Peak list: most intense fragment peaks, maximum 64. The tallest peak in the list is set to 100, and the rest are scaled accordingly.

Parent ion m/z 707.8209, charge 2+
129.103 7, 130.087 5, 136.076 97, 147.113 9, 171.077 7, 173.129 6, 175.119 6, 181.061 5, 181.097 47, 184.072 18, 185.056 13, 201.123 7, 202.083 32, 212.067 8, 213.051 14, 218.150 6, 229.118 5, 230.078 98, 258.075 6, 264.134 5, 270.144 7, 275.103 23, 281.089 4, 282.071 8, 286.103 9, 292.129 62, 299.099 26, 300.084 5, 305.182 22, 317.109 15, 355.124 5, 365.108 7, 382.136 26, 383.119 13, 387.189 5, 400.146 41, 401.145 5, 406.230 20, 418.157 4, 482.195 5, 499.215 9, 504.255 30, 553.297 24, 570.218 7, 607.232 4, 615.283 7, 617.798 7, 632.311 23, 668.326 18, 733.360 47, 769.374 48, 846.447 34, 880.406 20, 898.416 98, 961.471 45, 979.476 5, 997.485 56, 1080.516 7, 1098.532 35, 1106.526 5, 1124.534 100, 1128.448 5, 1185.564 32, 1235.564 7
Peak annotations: y1-18 129.103 | y1-17 130.087 | y1 147.113 | y2-17 201.123 | a2 202.083 | b2-18 212.067 | b2-17 213.051 | y2 218.150 | internal VE 229.118 | b2 230.078 | b3-18 299.099 | b3-17 300.084 | y3 305.182 | b3 317.109 | b4-18 400.146 | y4 406.230 | b4 418.157 | b5-18 499.215 | y5 553.297 | y6 668.326 | y7 769.374 | y8-18 880.406 | y8 898.416 | y9-18 979.476 | y9 997.485 | y10-18 1080.516 | y10 1098.532 | y11 1185.564
Peptide: N(deam)NSTVETN(deam)FTSAK
Confidence: 85%
Lower-ranked matches: NN(deam)STVETN(deam)FTSAK - 10%
Same sequence; the site is what is uncertain.
PTMs: deamidation on N1 and deamidation on N8 | Calculated monoisotopic mass: 1413.6260 Da | Precursor error: +0.9 ppm | Explained intensity: 49% | Cleavages seen: 11 of 12 | Observed mass: 1413.627 Da

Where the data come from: Species sampled: Cricetulus griseus. Recorded for this sample: strain: CHO cells; material: cells; extract: cell surface capture N-glycopeptides (biotin hydrazide, streptavidin, PNGaseF release). The proteins had been digested by trypsin. Instrument for these spectra: Q Exactive HF-X.